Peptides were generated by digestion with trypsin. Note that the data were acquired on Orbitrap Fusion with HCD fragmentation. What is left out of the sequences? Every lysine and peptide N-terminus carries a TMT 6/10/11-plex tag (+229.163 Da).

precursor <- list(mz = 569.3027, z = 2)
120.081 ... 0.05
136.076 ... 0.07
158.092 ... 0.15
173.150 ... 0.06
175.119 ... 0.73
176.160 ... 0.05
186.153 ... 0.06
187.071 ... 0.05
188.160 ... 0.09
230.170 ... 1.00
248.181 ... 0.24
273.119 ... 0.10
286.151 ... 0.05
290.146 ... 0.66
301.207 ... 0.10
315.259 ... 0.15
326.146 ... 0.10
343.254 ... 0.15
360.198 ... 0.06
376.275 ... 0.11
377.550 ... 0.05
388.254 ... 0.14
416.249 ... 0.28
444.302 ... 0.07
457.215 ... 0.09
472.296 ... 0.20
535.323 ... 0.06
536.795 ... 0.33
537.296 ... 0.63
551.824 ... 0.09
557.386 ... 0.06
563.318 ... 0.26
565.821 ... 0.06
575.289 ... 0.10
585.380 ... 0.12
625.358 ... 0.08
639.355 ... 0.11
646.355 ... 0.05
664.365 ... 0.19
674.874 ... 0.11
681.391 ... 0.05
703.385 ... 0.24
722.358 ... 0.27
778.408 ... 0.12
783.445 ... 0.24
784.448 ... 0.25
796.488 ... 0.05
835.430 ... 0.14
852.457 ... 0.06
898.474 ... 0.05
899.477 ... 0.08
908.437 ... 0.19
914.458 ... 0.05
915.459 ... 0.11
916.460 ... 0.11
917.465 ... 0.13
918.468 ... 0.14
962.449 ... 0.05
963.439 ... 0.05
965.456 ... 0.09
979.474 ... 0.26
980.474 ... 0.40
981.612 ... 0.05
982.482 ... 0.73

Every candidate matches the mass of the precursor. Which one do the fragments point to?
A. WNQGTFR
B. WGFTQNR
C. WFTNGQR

The answer is C, WFTNGQR. The counts of b and y ions that match are 3 for A, 3 for B and 9 for C.

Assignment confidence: almost certain
Fragment ions: [(175.119, "y1+"), (360.198, "y3+"), (575.289, "y5+"), (722.358, "y6+"), (416.249, "b1+"), (563.318, "b2+"), (664.365, "b3+"), (778.408, "b4+"), (835.430, "b5+"), (158.092, "y1-NH3+"), (286.151, "y2-NH3+"), (457.215, "y4-NH3+"), (646.355, "b3-H2O+"), (388.254, "a1+"), (535.323, "a2+"), (273.119, "internal TNG"), (120.081, "immonium F"), (230.170, "cleaved tag")]